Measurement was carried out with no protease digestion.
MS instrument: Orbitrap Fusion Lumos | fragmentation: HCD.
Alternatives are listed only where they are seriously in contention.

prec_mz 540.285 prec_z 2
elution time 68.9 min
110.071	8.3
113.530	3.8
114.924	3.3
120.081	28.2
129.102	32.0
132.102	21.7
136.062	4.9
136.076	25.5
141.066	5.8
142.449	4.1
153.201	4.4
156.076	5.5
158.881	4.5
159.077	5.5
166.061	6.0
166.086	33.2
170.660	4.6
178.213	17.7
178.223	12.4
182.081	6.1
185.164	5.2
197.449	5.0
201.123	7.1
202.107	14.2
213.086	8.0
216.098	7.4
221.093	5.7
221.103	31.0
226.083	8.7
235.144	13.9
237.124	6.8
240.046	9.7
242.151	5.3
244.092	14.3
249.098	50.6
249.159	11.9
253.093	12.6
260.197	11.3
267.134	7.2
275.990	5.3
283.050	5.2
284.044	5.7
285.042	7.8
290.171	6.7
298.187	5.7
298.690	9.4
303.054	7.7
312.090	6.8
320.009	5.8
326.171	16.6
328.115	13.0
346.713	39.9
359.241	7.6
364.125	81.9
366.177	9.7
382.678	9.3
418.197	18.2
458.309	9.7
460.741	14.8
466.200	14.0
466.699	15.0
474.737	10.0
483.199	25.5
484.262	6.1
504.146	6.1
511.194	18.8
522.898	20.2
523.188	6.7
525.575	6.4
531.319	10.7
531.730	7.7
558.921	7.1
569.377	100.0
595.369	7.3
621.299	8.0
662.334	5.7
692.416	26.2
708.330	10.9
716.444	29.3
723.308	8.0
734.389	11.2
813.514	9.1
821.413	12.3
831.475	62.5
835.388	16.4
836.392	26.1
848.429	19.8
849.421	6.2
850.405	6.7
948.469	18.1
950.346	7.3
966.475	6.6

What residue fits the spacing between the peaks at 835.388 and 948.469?
The distance between the peaks is 113.081, which fits the residue mass of leucine or isoleucine (L/I), 113.084.

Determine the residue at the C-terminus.
L/I, leucine or isoleucine.

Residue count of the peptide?
A total of 9 residues.

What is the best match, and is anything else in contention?
[Gln->pyro-Glu]-QHDFPRALI
ID confidence: 0.99
Other possibilities: nothing close

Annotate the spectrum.
110.07 -> imm H | 120.08 -> imm F | 132.10 -> y1 | 221.10 -> a2 | 249.10 -> b2 | 364.13 -> b3 | 382.68 -> b6^2+ | 418.20 -> b7^2+ | 474.74 -> b8^2+ | 483.20 -> a4 | 511.19 -> b4 | 569.38 -> y5 | 716.44 -> y6 | 831.48 -> y7 | 835.39 -> b7 | 948.47 -> b8

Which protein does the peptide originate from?
NEDD4-binding protein 2-like 1 (N4BP2L1, Q5TBK1), residues 63 to 71.

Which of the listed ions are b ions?
b2, b3, b4, b6, b7 and b8.

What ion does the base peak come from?
It is y5 at m/z 569.377: the last 5 residues (PRALI), charge 1+.

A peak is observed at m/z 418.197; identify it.
The peak at m/z 418.197 belongs to b7^2+, i.e. the first 7 residues (QHDFPRA), charge 2+.